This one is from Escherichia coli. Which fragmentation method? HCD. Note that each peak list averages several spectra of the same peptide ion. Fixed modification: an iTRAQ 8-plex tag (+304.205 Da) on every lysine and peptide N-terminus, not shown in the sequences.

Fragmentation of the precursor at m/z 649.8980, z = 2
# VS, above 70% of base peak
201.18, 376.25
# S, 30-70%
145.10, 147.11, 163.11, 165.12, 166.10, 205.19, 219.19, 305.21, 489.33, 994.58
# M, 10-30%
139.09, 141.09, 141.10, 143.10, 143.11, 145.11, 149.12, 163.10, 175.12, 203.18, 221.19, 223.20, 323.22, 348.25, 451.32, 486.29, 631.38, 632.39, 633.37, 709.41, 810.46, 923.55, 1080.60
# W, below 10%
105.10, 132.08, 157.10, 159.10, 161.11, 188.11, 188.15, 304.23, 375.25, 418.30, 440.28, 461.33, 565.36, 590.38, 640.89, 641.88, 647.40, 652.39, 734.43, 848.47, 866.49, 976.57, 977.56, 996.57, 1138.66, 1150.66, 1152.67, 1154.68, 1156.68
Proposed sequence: AITGSNK (confidence 99%)
Cleavages seen: 6 of 6; Protein match: DNA-directed RNA polymerase subunit beta' (rpoC, P0A8T7); Protein positions: 315-321; Species: Escherichia coli; Order not shown by the fragments: none
Fragment matches:
mz,ion
376.25,b1
489.33,b2
305.21,tag ion
451.32,y1
810.46,y5
923.55,y6
709.41,y4
348.25,a1
461.33,a2
590.38,b3
734.43,b5
565.36,y2
848.47,b6
647.40,b4
652.39,y3
640.89,precursor-H2O++